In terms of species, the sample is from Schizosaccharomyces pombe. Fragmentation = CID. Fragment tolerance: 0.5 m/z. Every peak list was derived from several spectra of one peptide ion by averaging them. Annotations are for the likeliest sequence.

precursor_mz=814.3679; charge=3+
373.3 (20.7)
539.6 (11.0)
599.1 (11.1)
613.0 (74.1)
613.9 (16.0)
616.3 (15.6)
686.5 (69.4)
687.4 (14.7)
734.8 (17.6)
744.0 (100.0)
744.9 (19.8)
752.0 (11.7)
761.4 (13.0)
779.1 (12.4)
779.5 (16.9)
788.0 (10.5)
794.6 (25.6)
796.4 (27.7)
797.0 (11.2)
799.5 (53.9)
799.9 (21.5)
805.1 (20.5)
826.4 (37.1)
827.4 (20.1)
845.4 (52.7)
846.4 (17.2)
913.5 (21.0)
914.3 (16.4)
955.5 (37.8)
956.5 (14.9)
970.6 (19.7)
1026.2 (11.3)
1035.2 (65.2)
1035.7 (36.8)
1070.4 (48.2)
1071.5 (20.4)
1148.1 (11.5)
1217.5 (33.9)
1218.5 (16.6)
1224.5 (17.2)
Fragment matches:
mz,ion
373.3,y3 +PEK
616.3,y5 +NE
826.4,y7 +PI
955.5,y8 +E
1070.4,y9 +D
1217.5,y10 +F
845.4,b8
1224.5,b11 +SYE
613.0,b11^2
686.5,b12^2 +F
744.0,b13^2 +D
913.5,b16^2 +EPI
970.6,b17^2 +N
1035.2,b18^2 +E
1148.1,b20^2 +PE
734.8,b13-H2O^2
846.4,b8 13C
956.5,y8 13C
1071.5,y9 13C
1218.5,y10 13C
Ranked matches: {"DEAAHHAISYEFDEPINEPEK": 0.90}
Calculated mass: 2440.0819 Da
Bonds covered: 9 of 20
Stretches of unproven order: D1-I8, S9-E11, P15-I16, P19-E20